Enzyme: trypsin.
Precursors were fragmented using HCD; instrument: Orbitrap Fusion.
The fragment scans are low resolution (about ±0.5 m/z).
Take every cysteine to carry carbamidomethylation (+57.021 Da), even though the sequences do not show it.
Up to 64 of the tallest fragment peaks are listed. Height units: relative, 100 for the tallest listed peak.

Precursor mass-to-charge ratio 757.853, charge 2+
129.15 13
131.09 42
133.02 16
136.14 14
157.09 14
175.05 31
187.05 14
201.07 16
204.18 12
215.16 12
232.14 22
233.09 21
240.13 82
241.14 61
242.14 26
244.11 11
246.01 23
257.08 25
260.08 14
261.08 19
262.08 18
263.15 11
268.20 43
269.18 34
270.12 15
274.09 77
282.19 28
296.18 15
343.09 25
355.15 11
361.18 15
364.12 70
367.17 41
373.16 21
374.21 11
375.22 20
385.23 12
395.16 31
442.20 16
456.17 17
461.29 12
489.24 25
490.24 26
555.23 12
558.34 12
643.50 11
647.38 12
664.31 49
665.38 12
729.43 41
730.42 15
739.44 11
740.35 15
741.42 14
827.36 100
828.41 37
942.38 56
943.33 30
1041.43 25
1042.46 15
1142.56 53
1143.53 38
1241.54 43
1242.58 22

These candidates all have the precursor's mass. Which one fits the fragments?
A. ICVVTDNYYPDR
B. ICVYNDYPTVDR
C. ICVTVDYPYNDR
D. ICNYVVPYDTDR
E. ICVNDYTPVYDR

Answer: C
Matched ions (b and y): 7 for A, 7 for B, 9 for C, 3 for D and 6 for E.

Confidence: very strong
Peak annotations:
175.05 y1
664.31 y5
827.36 y6
942.38 y7
1041.43 y8
1142.56 y9
1241.54 y10
274.09 b2
373.16 b3
157.09 y1-H2O
355.15 b3-H2O
456.17 b4-H2O
555.23 b5-H2O
246.01 a2
136.14 immonium Y
665.38 y5 M+1
828.41 y6 M+1
943.33 y7 M+1
1042.46 y8 M+1
1143.53 y9 M+1
1242.58 y10 M+1